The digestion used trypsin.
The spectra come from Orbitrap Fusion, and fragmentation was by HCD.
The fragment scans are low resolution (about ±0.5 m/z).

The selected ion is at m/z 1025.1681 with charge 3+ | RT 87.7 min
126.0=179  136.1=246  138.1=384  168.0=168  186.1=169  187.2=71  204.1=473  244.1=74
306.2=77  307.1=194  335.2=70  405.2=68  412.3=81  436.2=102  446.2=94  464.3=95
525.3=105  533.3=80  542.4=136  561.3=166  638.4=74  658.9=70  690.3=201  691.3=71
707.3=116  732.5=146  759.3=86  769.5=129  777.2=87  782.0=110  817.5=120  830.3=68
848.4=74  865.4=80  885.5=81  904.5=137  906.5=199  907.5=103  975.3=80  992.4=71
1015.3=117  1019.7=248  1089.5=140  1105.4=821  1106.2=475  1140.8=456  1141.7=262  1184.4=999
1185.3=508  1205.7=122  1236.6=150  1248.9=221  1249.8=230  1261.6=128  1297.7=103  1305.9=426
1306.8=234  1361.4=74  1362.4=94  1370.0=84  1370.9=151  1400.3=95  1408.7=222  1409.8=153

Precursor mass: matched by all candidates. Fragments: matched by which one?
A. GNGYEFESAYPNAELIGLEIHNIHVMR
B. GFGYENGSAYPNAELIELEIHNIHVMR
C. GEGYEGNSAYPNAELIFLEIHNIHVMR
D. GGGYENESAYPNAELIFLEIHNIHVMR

D

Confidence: 99%
Explained peaks:
136.1,immonium Y
306.2,y2
307.1,a4
335.2,b4
405.2,y3
436.2,a5
446.2,b5-H2O
464.3,b5
525.3,y4-NH3
542.4,y4
561.3,b6-NH3
638.4,y5-NH3
690.3,b7-NH3
691.3,b7-NH3 13C
707.3,b7
769.5,y6
777.2,b8-NH3 or b15²⁺
848.4,b9-NH3
865.4,b9
906.5,y7
907.5,y7 13C
975.3,y16²⁺
1105.4,y18²⁺
1140.8,y19²⁺
1184.4,y20²⁺
1248.9,y21²⁺
1261.6,y10
1305.9,y22²⁺
1361.4,y23-H2O²⁺
1370.0,y23²⁺
1408.7,y11
1409.8,y11 13C